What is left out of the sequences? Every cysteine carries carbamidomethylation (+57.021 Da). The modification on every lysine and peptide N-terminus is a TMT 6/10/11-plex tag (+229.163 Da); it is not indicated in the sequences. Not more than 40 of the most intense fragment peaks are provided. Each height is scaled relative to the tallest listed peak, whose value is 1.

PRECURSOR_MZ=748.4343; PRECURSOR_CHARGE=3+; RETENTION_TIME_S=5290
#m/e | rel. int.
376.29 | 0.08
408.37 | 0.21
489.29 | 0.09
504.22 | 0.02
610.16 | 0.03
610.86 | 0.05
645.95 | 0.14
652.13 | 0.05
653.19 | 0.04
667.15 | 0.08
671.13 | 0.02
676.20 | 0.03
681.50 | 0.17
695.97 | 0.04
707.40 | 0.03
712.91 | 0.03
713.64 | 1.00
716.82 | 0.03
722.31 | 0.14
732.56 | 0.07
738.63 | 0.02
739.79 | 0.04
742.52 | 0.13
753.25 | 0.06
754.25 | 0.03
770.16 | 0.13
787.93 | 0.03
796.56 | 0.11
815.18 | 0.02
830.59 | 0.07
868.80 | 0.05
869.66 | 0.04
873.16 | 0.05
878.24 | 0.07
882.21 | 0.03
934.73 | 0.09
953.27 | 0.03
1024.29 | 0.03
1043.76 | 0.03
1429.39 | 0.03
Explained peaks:
376.29 y1
489.29 y2
652.13 y3
753.25 y4
882.21 y5
953.27 y6
1024.29 y7
671.13 y10^2
815.18 b3
408.37 b3^2
610.16 b7^2
645.95 b8^2
681.50 b9^2
796.56 b11^2
934.73 b13^2
868.80 b12-H2O^2
742.52 prec-H2O^3
754.25 y4+i
Matches:
  KLDSPGYAAETYLK: 99%
Theoretical neutral mass: 2242.2818 Da; Mass error: -0.3 ppm; Intensity explained: 40%; Protein: Intraflagellar transport protein 122 homolog (Ift122, Q6NWV3); Organism: Mus musculus; Observed mass: 2242.281 Da

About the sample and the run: The sample under study is from Mus musculus. Protein cleavage by trypsin. Peptides were fragmented with CID. Fragment m/z values are accurate only to about 0.5.